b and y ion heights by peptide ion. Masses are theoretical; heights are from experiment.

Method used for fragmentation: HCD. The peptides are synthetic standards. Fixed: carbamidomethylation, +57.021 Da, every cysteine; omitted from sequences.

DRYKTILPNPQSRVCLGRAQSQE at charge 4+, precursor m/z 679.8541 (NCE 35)
148.06, 80 (y1)
272.14, 40 (b2)
276.12, 10 (y2)
332.67, 40 (b5²⁺)
389.22, 70 (b6²⁺)
435.20, 20 (b3)
445.76, 40 (b7²⁺)
494.28, 10 (b8²⁺)
539.27, 60 (y14³⁺)
551.31, 20 (b9²⁺)
563.29, 100 (b4)
609.64, 50 (y16³⁺)
647.33, 30 (y17³⁺)
652.33, 10 (y11²⁺)
664.34, 60 (b5)
695.85, 50 (y12²⁺)
759.88, 60 (y13²⁺)
761.41, 20 (y20³⁺)
775.37, 20 (y7)
777.43, 160 (b6)
785.42, 20 (b20³⁺)
808.40, 980 (y14²⁺)
865.42, 220 (y15²⁺)
888.45, 20 (y8)
890.51, 190 (b7)
913.95, 1000 (y16²⁺)
970.49, 60 (y17²⁺)
971.52, 30 (b16²⁺)
1048.48, 10 (y9)
1101.61, 20 (b9)
1147.55, 10 (y10)

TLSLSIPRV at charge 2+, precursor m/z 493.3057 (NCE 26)
215.14, 420 (b2)
302.17, 120 (b3)
371.24, 160 (y3)
386.24, 10 (y7²⁺)
571.36, 440 (y5)
684.44, 160 (y6)
771.47, 1000 (y7)

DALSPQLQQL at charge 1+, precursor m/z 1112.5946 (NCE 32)
132.10, 40 (y1)
187.07, 130 (b2)
260.16, 330 (y2)
300.16, 320 (b3)
387.19, 430 (b4)
388.22, 160 (y3)
501.30, 150 (y4)
612.30, 300 (b6)
629.36, 20 (y5)
725.38, 220 (b7)
726.41, 1000 (y6)
813.45, 90 (y7)
853.44, 70 (b8)
981.50, 30 (b9)

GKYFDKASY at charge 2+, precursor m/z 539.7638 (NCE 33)
182.08, 350 (y1)
186.12, 1000 (b2)
269.11, 300 (y2)
340.15, 20 (y3)
349.19, 380 (b3)
405.71, 20 (b7²⁺)
449.23, 60 (b8²⁺)
468.25, 270 (y4)
496.26, 90 (b4)
511.25, 110 (y8²⁺)
583.27, 340 (y5)
611.28, 80 (b5)
730.34, 500 (y6)
739.38, 60 (b6)
810.41, 110 (b7)
893.40, 600 (y7)
897.45, 70 (b8)

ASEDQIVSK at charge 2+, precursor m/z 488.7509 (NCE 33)
147.11, 320 (y1)
159.08, 440 (b2)
234.14, 1000 (y2)
288.12, 20 (b3)
333.21, 780 (y3)
403.15, 50 (b4)
446.30, 300 (y4)
453.23, 40 (y8²⁺)
531.20, 50 (b5)
574.36, 290 (y5)
644.29, 30 (b6)
689.38, 930 (y6)
818.43, 650 (y7)
905.46, 330 (y8)